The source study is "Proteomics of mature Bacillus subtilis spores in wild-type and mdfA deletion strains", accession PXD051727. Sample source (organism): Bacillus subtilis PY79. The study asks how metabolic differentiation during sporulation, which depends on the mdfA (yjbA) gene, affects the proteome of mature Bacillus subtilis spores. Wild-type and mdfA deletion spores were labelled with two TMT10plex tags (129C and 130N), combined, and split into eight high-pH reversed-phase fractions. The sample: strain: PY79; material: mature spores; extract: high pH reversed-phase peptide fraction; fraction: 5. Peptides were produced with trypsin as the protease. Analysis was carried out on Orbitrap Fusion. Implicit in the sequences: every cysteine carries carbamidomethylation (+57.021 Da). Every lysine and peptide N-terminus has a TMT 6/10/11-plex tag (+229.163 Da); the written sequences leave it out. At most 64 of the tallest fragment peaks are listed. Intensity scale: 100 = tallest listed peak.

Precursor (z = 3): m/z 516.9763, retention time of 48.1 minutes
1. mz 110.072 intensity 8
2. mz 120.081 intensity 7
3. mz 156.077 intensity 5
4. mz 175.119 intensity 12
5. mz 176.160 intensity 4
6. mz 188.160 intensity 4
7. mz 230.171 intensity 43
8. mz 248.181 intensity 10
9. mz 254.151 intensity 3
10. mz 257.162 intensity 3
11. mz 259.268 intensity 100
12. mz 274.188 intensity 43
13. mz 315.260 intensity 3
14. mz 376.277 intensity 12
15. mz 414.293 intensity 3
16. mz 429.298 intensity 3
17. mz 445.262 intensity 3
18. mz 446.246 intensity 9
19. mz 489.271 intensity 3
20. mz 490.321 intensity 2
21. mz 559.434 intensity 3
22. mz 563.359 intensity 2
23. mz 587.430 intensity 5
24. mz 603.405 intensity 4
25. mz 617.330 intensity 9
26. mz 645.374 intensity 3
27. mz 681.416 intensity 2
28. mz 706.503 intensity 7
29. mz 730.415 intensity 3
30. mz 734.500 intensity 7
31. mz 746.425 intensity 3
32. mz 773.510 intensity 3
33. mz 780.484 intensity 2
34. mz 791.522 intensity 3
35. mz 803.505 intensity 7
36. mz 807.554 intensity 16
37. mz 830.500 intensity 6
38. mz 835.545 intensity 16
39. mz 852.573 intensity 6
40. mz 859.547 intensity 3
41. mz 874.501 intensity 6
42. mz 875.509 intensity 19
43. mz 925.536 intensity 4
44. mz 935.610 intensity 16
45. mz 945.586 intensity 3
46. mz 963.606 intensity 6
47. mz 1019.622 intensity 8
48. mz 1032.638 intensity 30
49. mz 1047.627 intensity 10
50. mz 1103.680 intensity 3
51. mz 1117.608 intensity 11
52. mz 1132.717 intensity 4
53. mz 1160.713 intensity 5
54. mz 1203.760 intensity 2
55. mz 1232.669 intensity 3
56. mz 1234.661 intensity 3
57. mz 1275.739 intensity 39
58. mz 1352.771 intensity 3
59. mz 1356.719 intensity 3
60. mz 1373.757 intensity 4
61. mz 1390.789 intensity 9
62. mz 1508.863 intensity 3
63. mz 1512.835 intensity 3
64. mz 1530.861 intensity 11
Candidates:
1. TDKPFIDVR	0.99
Formula: C65[13C]8H119N15[15N]2O19 | Calculated mass: 1547.9077 Da | Protein: Uncharacterized MFS-type transporter YwoD (ywoD, P94574) | Protein positions: 248-256 | Species: Bacillus subtilis | Residues the ladder does not order: T1-D2, P4-F5
Matched peaks:
1. mz 110.072 intensity 8 annotation none
2. mz 120.081 intensity 7 annotation imm. F
3. mz 156.077 intensity 5 annotation none
4. mz 175.119 intensity 12 annotation y1
5. mz 176.160 intensity 4 annotation none
6. mz 188.160 intensity 4 annotation none
7. mz 230.171 intensity 43 annotation tag ion
8. mz 248.181 intensity 10 annotation none
9. mz 254.151 intensity 3 annotation none
10. mz 257.162 intensity 3 annotation y2-NH3
11. mz 259.268 intensity 100 annotation none
12. mz 274.188 intensity 43 annotation y2
13. mz 315.260 intensity 3 annotation none
14. mz 376.277 intensity 12 annotation none
15. mz 414.293 intensity 3 annotation none
16. mz 429.298 intensity 3 annotation none
17. mz 445.262 intensity 3 annotation none
18. mz 446.246 intensity 9 annotation b2
19. mz 489.271 intensity 3 annotation none
20. mz 490.321 intensity 2 annotation none
21. mz 559.434 intensity 3 annotation none
22. mz 563.359 intensity 2 annotation none
23. mz 587.430 intensity 5 annotation none
24. mz 603.405 intensity 4 annotation none
25. mz 617.330 intensity 9 annotation none
26. mz 645.374 intensity 3 annotation none
27. mz 681.416 intensity 2 annotation none
28. mz 706.503 intensity 7 annotation none
29. mz 730.415 intensity 3 annotation none
30. mz 734.500 intensity 7 annotation none
31. mz 746.425 intensity 3 annotation y6
32. mz 773.510 intensity 3 annotation none
33. mz 780.484 intensity 2 annotation none
34. mz 791.522 intensity 3 annotation none
35. mz 803.505 intensity 7 annotation b3
36. mz 807.554 intensity 16 annotation none
37. mz 830.500 intensity 6 annotation none
38. mz 835.545 intensity 16 annotation none
39. mz 852.573 intensity 6 annotation none
40. mz 859.547 intensity 3 annotation none
41. mz 874.501 intensity 6 annotation none
42. mz 875.509 intensity 19 annotation none
43. mz 925.536 intensity 4 annotation none
44. mz 935.610 intensity 16 annotation none
45. mz 945.586 intensity 3 annotation none
46. mz 963.606 intensity 6 annotation none
47. mz 1019.622 intensity 8 annotation none
48. mz 1032.638 intensity 30 annotation none
49. mz 1047.627 intensity 10 annotation b5
50. mz 1103.680 intensity 3 annotation y7
51. mz 1117.608 intensity 11 annotation none
52. mz 1132.717 intensity 4 annotation a6
53. mz 1160.713 intensity 5 annotation b6
54. mz 1203.760 intensity 2 annotation none
55. mz 1232.669 intensity 3 annotation none
56. mz 1234.661 intensity 3 annotation none
57. mz 1275.739 intensity 39 annotation b7
58. mz 1352.771 intensity 3 annotation none
59. mz 1356.719 intensity 3 annotation none
60. mz 1373.757 intensity 4 annotation none
61. mz 1390.789 intensity 9 annotation none
62. mz 1508.863 intensity 3 annotation none
63. mz 1512.835 intensity 3 annotation none
64. mz 1530.861 intensity 11 annotation none